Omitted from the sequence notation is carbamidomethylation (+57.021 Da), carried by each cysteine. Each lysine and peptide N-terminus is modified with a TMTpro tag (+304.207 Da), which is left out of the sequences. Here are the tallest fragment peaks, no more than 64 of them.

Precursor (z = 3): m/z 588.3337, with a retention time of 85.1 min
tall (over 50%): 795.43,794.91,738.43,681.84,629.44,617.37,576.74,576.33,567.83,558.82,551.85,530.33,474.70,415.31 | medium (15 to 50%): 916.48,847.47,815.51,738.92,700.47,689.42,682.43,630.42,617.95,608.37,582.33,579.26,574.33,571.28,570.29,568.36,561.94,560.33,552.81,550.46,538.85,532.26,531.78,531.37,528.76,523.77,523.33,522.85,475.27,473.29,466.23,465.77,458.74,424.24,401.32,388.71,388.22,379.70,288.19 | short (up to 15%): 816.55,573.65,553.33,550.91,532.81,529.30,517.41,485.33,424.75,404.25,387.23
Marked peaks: y2 = 288.19, y3 = 401.32, y4 = 530.33, y5 = 629.44, y6 = 700.47, y7 = 815.51, y8 = 916.48, y8^2 = 458.74, b1 = 404.25, b3 = 574.33, b4 = 689.42, b6 = 847.47, b7^2 = 474.70, b9^2 = 567.83, b10^2 = 617.37, b11^2 = 681.84, b12^2 = 738.43, b13^2 = 794.91, b7-H2O^2 = 465.77, b8-H2O^2 = 523.33, b9-H2O^2 = 558.82, b10-H2O^2 = 608.37, y4+i = 531.37, y5+i = 630.42, y7+i = 816.55
Shortlist:
  VAVDSATDAVELLR: 99%
PTMs: only the fixed ones | Theoretical neutral mass: 1761.9797 Da | Precursor mass error: -0.3 ppm | Matched intensity: 50% | Bonds covered: 11 of 13 | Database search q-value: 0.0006 | From protein: Aldehyde dehydrogenase, PaaZ (KY5_4116c, A0A291QCD0) | Protein's organism: Streptomyces formicae | Observed mass: 1761.979 Da | Termini: one end was not made by the enzyme

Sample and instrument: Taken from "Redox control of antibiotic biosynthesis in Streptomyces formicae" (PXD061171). Taxon: Streptomyces formicae. Sample details: material: whole-cell biomass; medium: SFM agar; time: 5 days growth. The protease here was trypsin. These are CID spectra acquired on Orbitrap Eclipse. Low-resolution MS/MS; allow 0.5 m/z on fragment masses.